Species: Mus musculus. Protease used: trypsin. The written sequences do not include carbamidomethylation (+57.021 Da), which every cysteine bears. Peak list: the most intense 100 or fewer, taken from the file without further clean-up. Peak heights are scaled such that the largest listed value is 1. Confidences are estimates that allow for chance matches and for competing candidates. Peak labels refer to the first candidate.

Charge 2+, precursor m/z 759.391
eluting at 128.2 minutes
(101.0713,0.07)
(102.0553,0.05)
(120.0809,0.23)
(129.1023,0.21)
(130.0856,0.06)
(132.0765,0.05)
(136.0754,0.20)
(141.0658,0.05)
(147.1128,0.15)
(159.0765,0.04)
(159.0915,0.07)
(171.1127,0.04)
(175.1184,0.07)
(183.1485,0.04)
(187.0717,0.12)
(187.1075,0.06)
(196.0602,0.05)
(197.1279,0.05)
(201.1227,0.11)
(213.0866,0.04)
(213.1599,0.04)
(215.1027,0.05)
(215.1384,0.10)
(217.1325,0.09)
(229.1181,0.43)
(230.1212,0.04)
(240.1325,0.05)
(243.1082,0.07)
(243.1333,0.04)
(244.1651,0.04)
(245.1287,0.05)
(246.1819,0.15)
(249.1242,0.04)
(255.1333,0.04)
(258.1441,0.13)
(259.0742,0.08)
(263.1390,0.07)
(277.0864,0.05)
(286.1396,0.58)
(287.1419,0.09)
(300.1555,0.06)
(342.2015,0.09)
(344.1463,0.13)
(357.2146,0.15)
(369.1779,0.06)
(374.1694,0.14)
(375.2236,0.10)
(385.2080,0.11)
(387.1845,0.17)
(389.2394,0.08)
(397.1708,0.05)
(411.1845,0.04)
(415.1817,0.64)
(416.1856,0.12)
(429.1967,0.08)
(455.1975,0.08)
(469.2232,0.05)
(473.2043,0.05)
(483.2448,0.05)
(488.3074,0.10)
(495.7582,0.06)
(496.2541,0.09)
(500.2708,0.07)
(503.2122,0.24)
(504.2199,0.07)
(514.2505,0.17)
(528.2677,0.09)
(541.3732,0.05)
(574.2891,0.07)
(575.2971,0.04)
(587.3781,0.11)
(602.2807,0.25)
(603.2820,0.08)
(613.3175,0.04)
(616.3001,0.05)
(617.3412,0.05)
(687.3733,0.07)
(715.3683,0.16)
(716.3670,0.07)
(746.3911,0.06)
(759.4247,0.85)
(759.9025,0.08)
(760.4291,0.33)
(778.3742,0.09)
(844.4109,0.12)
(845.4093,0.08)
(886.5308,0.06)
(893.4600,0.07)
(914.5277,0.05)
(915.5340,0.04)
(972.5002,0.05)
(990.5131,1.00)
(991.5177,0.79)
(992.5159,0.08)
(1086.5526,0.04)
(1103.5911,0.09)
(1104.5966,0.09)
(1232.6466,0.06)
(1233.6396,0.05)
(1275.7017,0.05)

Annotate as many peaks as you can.
y1 147.1128; y3 389.2394; y4 488.3074; y6 746.3911; y7 893.4600; y8 990.5131; y8(2+) 495.7582; y9 1103.5911; y10 1232.6466; b2 187.0717; b3 286.1396; b4 415.1817; b5 528.2677; y1-H2O 129.1023; y1-NH3 130.0856; y8-H2O 972.5002; b4-H2O 397.1708; a2 159.0765; a3 258.1441; a4 387.1845; a5 500.2708; internal-VEI 342.2015; internal-DVE 344.1463; internal-PFE 374.1694; internal-PFEE 503.2122; internal-PFEEV 602.2807; internal-PFEEVL 715.3683; imm(E) 102.0553; imm(F) 120.0809; b3 M+1 287.1419; b4 M+1 416.1856; internal-PFEE M+1 504.2199; internal-PFEEV M+1 603.2820; internal-PFEEVL M+1 716.3670; y8 M+1 991.5177; y8 M+2 992.5159; y9 M+1 1104.5966; y10 M+1 1233.6396

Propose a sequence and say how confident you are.
ADVEIPFEEVLEK
Estimated confidence: 0.99
Not ruled out: none in contention

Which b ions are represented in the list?
b2, b3, b4 and b5.

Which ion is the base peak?
Ion y8 is the peak at m/z 990.5131: the last 8 residues (PFEEVLEK), charge 1+.

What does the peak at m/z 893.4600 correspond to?
What appears at m/z 893.4600 is y7, namely the last 7 residues (FEEVLEK), charge 1+.